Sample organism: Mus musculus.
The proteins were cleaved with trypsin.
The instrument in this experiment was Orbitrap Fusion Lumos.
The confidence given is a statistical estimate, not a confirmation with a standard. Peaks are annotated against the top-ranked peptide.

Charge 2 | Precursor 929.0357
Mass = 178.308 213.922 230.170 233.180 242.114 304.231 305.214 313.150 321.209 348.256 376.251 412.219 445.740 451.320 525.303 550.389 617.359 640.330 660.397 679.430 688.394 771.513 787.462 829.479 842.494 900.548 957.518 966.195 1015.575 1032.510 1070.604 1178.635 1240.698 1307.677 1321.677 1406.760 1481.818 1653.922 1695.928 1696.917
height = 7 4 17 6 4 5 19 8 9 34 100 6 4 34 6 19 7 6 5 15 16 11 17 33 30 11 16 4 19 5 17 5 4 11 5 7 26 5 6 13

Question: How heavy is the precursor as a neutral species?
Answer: The m/z less the proton mass (1.00728), all multiplied by 2, is 1856.057 Da.

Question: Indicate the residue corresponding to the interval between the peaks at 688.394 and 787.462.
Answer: A gap of 99.068 fits valine (V), residue mass 99.068.

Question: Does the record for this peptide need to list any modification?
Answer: Yes (a TMTpro tag on the N-terminus and a TMTpro tag on K12).

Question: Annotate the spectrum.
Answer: 451.320 is y1 +K[TMTpro] | 550.389 is y2 +V | 679.430 is y3 +E | 842.494 is y4 +Y | 957.518 is y5 +D | 1070.604 is y6 +L | 1240.698 is y8 +AV | 1481.818 is y11 +PSG | 376.251 is b1 +[TMTpro]-A | 617.359 is b4 +PSG | 688.394 is b5 +A | 787.462 is b6 +V | 900.548 is b7 +L | 1015.575 is b8 +D | 1178.635 is b9 +Y | 1307.677 is b10 +E | 348.256 is a1 | 660.397 is a5 | 242.114 is int PSG | 313.150 is int PSGA | 412.219 is int PSGAV | 525.303 is int PSGAVL | 305.214 is tag ion

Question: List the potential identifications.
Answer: [TMTpro]-APSGAVLDYEVK[TMTpro], probability 99%

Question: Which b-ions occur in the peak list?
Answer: b1, b4, b5, b6, b7, b8, b9 and b10.

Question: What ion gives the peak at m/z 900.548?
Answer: At m/z 900.548 the ion is b7, which denotes the first 7 residues (APSGAVL), charge 1+.